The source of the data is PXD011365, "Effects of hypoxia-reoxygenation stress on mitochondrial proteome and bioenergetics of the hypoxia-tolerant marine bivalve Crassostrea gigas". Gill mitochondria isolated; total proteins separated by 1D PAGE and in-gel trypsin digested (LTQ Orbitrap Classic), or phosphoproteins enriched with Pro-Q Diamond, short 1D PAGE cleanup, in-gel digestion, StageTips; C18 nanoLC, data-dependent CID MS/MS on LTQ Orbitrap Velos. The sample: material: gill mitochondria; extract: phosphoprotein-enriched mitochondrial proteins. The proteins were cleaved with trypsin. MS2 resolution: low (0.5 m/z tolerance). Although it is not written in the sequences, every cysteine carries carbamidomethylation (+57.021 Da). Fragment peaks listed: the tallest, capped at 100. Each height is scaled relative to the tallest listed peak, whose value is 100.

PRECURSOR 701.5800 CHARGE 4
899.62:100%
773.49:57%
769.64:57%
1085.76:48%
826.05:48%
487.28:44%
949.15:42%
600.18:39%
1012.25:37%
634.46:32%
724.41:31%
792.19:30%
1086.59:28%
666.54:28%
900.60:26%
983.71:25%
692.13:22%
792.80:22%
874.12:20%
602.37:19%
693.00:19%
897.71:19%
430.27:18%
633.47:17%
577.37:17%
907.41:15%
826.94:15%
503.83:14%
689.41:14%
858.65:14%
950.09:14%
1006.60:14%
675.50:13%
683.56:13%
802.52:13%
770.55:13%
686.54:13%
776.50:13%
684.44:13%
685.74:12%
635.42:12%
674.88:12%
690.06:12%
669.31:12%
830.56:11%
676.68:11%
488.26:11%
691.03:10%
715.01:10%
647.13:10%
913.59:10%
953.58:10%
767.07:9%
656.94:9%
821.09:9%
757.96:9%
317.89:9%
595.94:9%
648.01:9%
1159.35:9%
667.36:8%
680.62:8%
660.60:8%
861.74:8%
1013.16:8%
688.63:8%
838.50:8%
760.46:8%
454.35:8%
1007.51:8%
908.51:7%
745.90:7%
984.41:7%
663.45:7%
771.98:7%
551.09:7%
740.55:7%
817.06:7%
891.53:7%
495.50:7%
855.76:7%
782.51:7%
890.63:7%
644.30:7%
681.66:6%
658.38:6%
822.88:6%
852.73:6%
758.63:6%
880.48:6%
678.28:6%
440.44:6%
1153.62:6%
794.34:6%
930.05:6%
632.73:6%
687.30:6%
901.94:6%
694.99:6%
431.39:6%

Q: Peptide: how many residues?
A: Number of residues: 25.

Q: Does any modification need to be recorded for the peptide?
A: Negative.

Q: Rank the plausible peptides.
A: LADKYNAMVFIDECHGTGFFGPTGR (confidence 99%)

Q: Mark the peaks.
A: 899.62 y16++, 773.49 b20+++, 769.64 y14++, 1085.76 b19++, 826.05 y15++, 487.28 y5, 949.15 y17++, 600.18 y16+++, 1012.25 b18++, 634.46 y6, 724.41 b19+++, 983.71 b17++, 897.71 y24+++, 430.27 y4, 577.37 b10++, 907.41 b8, 503.83 b9++, 1006.60 b9, 776.50 b7, 635.42 y6 13C, 488.26 y5 13C, 317.89 y6++, 1159.35 b20++, 838.50 y8, 454.35 b8++, 1007.51 b9 13C, 908.51 b8 13C, 1153.62 b10, 431.39 y4 13C

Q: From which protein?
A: 2-amino-3-ketobutyrate coenzyme A ligase, mitochondrial (A0A8W8N4Y9), residues 221 to 245; number of other genes with the same peptide: 3.

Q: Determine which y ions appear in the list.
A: y4, y5, y6, y8, y14, y15, y16, y17 and y24.

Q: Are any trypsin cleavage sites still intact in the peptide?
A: Yes, 1; the enzyme did not cut after K4.

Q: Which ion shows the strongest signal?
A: What appears at m/z 899.62 is y16++, namely the last 16 residues (FIDECHGTGFFGPTGR), charge 2+.